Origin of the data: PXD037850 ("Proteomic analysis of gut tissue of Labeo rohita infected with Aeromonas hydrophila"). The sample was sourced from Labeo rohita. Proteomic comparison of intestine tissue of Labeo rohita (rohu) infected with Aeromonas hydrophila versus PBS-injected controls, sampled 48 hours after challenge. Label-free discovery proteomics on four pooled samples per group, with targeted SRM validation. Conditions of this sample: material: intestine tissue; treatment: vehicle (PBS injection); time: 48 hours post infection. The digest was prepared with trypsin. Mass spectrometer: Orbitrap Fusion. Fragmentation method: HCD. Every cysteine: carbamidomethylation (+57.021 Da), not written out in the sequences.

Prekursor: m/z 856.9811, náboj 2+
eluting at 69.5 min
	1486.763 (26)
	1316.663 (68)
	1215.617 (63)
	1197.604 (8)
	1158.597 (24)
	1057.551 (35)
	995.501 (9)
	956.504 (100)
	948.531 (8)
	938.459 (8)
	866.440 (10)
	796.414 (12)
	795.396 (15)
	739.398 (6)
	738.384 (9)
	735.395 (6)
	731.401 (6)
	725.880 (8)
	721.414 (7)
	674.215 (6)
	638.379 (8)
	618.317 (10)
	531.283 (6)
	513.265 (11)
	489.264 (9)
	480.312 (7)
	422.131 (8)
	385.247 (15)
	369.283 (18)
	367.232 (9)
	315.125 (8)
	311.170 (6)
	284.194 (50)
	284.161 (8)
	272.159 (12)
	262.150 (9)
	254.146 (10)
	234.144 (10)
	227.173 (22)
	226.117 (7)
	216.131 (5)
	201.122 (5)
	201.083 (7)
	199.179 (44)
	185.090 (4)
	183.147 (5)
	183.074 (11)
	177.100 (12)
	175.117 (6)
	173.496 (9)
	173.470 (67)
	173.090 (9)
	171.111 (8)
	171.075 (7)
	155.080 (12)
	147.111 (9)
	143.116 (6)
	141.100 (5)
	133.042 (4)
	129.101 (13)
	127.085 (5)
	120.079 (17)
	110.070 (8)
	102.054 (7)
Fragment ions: 175.117 is y1, 262.150 is y2, 618.317 is y5, 731.401 is y6, 956.504 is y8, 1057.551 is y9, 1158.597 is y10, 1215.617 is y11, 1316.663 is y12, 1486.763 is y14, 227.173 is b2, 284.194 is b3, 1197.604 is y11-H2O, 480.312 is b5-H2O, 638.379 is b7-H2O, 199.179 is a2, 143.116 is int IG-CO, 171.111 is int IG, 226.117 is int PQ, 254.146 is int GLT-H2O, 272.159 is int GLT, 102.054 is E immonium
Interpretation: LIGLTGTTPQIEQVSR
Estimated probability: 99%
Formula: C74H129N21O25; Protein match: SCO1 mitochondrial (ROHU_025462, A0A498MKC8); Protein positions: 169-184